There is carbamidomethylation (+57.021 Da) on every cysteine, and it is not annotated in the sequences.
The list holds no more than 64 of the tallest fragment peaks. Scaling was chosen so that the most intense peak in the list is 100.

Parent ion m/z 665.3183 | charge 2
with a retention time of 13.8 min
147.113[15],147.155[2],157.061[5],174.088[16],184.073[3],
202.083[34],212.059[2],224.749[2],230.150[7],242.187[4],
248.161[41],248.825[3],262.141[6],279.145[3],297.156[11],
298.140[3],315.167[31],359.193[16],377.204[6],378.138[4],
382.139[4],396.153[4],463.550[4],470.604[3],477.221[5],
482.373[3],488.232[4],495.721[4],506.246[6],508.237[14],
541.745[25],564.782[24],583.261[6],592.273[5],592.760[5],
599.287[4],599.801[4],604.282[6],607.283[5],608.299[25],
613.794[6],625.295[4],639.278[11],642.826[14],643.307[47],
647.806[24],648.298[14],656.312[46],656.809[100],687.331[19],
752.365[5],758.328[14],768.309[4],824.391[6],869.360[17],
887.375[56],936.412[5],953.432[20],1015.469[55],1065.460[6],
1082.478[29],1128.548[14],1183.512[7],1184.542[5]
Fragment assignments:
147.113	y1 +K
248.161	y2 +T
377.204	y3 +E
506.246	y4 +E
643.307	y5 +H
758.328	y6 +D
887.375	y7 +E
1015.469	y8 +K
508.237	y8 2+
1128.548	y9 +L
564.782	y9 2+
608.299	y10 2+ +S
202.083	b2 +NS
315.167	b3 +L
687.331	b6 +KED
824.391	b7 +H
953.432	b8 +E
477.221	b8 2+
1082.478	b9 +E
541.745	b9 2+
230.150	y2-H2O
359.193	y3-H2O
488.232	y4-H2O
625.295	y5-H2O
869.360	y7-H2O
599.287	y10-H2O 2+
184.073	b2-H2O
297.156	b3-H2O
298.140	b3-NH3
936.412	b8-NH3
1065.460	b9-NH3
583.261	b10-H2O 2+
174.088	a2
656.312	parent-H2O 2+
656.809	parent-NH3 2+
242.187	int. LK
378.138	int. HEE-H2O
382.139	int. EDH
396.153	int. HEE
Putative peptide: NSLKEDHEETK
Estimated probability: 99%
Modifications: none | Molecular formula: C54H88N16O23 | Monoisotopic mass: 1328.6208 Da | Precursor error: +0.9 ppm | Share of listed intensity explained: 83% | Organism: Homo sapiens | Measured neutral mass: 1328.622 Da | Residues whose order the peaks leave open: none

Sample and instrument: The analysed material came from Homo sapiens. The sample: strain: HEK293T; material: virus-like particles; genotype: GAG-unrelated bait (control). Enzyme: trypsin. Fragmentation by HCD.